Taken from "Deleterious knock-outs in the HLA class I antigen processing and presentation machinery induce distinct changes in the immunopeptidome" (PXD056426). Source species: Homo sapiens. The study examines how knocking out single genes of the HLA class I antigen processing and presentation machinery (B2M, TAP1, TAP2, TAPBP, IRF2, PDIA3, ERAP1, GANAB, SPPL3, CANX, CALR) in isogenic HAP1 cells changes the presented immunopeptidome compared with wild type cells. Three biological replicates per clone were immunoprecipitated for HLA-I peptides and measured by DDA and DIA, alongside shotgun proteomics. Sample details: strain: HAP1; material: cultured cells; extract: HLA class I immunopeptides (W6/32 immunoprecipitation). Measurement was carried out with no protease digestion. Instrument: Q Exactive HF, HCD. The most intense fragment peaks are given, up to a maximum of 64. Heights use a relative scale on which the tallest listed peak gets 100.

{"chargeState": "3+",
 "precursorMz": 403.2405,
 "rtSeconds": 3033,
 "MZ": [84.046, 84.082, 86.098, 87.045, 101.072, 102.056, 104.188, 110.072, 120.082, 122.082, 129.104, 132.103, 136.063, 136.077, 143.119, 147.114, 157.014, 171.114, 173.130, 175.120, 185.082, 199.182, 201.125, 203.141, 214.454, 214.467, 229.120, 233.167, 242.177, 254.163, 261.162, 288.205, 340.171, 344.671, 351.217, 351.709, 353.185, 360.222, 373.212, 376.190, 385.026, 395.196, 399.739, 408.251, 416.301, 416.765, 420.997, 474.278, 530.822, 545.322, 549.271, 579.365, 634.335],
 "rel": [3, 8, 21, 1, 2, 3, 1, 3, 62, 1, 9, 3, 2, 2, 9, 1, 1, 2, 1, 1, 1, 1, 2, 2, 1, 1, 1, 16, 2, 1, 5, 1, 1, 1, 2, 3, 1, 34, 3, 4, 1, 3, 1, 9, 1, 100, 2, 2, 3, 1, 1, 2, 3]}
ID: FLDPRYKRL
Probability correct: 99%
Molecular formula: C57H90N16O13
Theoretical neutral mass: 1206.6873 Da
Mass error: +10.2 ppm
Matched intensity: 70%
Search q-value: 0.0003
Taxon: Homo sapiens
Measured neutral mass: 1206.700 Da
Annotated peaks: 84.082 [imm. K-NH3], 86.098 [imm. L/I], 120.082 [imm. F], 132.103 [y1], 136.077 [imm. Y], 201.125 [internal LD-CO], 229.120 [internal LD], 233.167 [a2], 254.163 [internal PR], 261.162 [b2], 288.205 [y2], 376.190 [b3], 408.251 [y6-NH3++], 416.301 [y3], 416.765 [y6++], 474.278 [y7++], 530.822 [y8++], 545.322 [internal PRYK], 579.365 [y4]